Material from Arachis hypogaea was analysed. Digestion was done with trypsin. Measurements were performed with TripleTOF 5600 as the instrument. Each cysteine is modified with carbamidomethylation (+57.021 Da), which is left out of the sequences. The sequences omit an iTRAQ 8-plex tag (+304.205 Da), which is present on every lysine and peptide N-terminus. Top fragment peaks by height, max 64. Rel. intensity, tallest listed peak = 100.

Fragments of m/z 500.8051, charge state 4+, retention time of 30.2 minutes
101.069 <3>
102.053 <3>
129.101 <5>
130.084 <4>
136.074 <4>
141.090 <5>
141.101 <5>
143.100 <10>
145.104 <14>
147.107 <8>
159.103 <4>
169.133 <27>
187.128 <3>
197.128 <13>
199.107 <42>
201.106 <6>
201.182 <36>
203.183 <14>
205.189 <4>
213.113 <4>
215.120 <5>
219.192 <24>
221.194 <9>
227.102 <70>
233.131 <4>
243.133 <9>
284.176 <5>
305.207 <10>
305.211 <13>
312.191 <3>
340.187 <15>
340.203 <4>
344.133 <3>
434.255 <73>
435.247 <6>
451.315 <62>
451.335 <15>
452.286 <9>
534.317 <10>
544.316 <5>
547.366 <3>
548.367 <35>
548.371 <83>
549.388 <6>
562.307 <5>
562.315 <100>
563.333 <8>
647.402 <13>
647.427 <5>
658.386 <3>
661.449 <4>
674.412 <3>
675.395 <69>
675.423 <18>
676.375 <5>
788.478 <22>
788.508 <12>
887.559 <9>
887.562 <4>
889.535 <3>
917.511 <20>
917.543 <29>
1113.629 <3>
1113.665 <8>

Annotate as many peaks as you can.
562.315 (b2), 548.371 (y2), 434.255 (b1), 227.102 (internal-EP), 675.395 (b3), 451.315 (y1), 199.107 (internal-EP-28), 169.133 (internal-PV-28), 788.478 (b4), 917.511 (b5), 340.187 (internal-LEP), 305.211 (cleaved tag), 197.128 (internal-PV), 647.402 (a3), 534.317 (a2), 243.133 (internal-LE), 887.559 (y5), 661.449 (y3), 102.053 (immonium E), 101.069 (immonium Q), 1113.629 (b7)

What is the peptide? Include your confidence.
EQLLEPVPELPK [99%]

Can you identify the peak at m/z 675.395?
m/z 675.395 = b3; the first 3 residues (EQL), charge 1+.

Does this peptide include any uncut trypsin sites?
There are none.

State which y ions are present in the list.
y1, y2, y3 and y5.